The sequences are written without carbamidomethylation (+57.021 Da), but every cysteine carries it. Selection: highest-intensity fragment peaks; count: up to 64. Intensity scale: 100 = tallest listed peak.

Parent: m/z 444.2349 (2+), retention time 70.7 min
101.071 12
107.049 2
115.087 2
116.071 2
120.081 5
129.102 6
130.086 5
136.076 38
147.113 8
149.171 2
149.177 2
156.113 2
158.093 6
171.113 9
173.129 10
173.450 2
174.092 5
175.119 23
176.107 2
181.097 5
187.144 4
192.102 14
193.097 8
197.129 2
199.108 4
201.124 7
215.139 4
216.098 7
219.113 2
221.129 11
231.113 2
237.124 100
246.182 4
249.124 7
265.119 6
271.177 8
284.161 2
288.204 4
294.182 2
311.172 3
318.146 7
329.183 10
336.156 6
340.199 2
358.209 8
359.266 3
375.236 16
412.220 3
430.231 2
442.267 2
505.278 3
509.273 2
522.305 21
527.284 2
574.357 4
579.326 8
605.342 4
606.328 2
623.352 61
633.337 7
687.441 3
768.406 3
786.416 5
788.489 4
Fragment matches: 120.08 (immonium F); 136.08 (immonium Y); 158.09 (y1-NH3+); 173.13 (internal SI-CO); 175.12 (y1+); 201.12 (internal SI); 221.13 (internal TF-CO); 231.11 (internal TF-H2O); 237.12 (a2+); 249.12 (internal TF); 265.12 (b2+); 271.18 (y2-NH3+); 288.20 (y2+); 318.15 (internal TFS-H2O); 336.16 (internal TFS); 358.21 (y3-NH3+); 375.24 (y3+); 505.28 (y4-NH3+); 522.31 (y4+); 605.34 (y5-H2O+); 606.33 (y5-NH3+); 623.35 (y5+); 768.41 (y6-H2O+); 786.42 (y6+)
Putative peptide: TYTFSIR
Match probability: 0.99
PTMs: none; Calculated monoisotopic mass: 886.4549 Da; Precursor error: +0.4 ppm; Bond coverage: 6 of 6; Protein's organism: Fusobacterium nucleatum; Stretches of unproven order: none
Probable co-eluting peptide: PTLSQLVK/2 at m/z 443.27, with 147.11 (y1+); 199.11 (b2+); 246.18 (y2+); 359.27 (y3+); 527.28 (b5+); 574.36 (y5+); 687.44 (y6+); 788.49 (y7+)

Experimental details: The origin of the sample is Fusobacterium nucleatum subsp. nucleatum ATCC 23726. The sample: strain: ATCC 23726; material: cells; genome: NZ_CP028109.1. Cleaved with trypsin. Acquired on Orbitrap Fusion with HCD.